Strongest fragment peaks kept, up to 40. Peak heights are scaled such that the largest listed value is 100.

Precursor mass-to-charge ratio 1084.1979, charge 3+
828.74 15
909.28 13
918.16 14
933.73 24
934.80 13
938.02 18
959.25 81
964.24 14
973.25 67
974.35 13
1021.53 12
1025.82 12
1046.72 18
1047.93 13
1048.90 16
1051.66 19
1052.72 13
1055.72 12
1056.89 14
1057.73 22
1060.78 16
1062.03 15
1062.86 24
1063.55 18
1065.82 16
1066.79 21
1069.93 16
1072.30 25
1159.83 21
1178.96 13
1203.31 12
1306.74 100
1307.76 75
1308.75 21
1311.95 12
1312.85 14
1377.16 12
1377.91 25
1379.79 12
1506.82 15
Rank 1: EEIKEPESFNAAAQEAEAPYISIAC[Propionamide]DLIK
Confidence: very low
Measured neutral mass: 3249.572 Da
Fragment assignments:
  918.16 y16^2+
  933.73 y8
  934.80 y8 13C
  964.24 b18-H2O^2+
  973.25 b18^2+
  1021.53 b19^2+
  1046.72 y9
  1159.83 b21^2+
  1203.31 b22^2+
  1306.74 y11
  1307.76 y11 13C
  1311.95 y24^2+
  1377.91 y12
  1506.82 y13

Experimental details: Organism: Mus musculus. The sample: run type: fraction series; material: brain; extract: whole proteome, in-gel tryptic digest; fraction: 4. The protease here was trypsin. Acquisition details: instrument LTQ Orbitrap, fragmentation CID. Fragment tolerance: 0.5 m/z.